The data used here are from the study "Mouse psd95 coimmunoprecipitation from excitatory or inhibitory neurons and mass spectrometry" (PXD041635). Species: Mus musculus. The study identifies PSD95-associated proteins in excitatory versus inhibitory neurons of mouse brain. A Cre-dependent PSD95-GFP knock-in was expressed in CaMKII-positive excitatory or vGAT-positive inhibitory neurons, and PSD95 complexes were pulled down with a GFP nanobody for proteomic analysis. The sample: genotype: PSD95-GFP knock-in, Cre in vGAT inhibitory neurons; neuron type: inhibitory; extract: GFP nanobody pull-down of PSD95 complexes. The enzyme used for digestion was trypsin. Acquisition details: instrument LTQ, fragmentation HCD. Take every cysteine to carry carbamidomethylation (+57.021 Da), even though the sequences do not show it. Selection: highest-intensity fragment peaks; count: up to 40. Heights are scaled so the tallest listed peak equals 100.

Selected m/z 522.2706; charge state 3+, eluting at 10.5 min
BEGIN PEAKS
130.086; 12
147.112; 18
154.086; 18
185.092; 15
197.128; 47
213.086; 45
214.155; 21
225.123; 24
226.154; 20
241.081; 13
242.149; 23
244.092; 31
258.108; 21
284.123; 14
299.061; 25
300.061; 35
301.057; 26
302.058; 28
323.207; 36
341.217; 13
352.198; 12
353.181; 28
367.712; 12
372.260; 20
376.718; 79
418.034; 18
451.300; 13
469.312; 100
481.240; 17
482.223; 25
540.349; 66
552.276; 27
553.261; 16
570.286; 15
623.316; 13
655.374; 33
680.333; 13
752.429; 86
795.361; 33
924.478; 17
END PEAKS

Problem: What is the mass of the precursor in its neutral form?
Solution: 1563.790 Da, i.e. (m/z − 1.00728) × 3.

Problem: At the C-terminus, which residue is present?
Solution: K (lysine).

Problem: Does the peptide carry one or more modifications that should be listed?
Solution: No, none.

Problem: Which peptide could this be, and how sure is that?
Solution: QLQEAAGDPDAPPKK
Confidence: 0.99

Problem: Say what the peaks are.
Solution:
- 147.11: y1
- 372.26: y3
- 469.31: y4
- 540.35: y5
- 655.37: y6
- 752.43: y7
- 376.72: y7²⁺
- 924.48: y9
- 242.15: b2
- 570.29: b5
- 130.09: y1-NH3
- 451.30: y4-H2O
- 367.71: y7-H2O²⁺
- 225.12: b2-NH3
- 352.20: b3-H2O
- 353.18: b3-NH3
- 481.24: b4-H2O
- 482.22: b4-NH3
- 552.28: b5-H2O
- 553.26: b5-NH3
- 623.32: b6-H2O
- 680.33: b7-H2O
- 795.36: b8-H2O
- 214.16: a2
- 185.09: int DP-CO
- 213.09: int DP
- 226.15: int PK
- 244.09: int AGD
- 258.11: int QE
- 284.12: int PDA
- 323.21: int PPK

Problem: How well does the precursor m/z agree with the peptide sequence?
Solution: The m/z should be 522.2704 in theory, so the error is +0.4 ppm.

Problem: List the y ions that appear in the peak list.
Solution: y1, y3, y4, y5, y6, y7 and y9.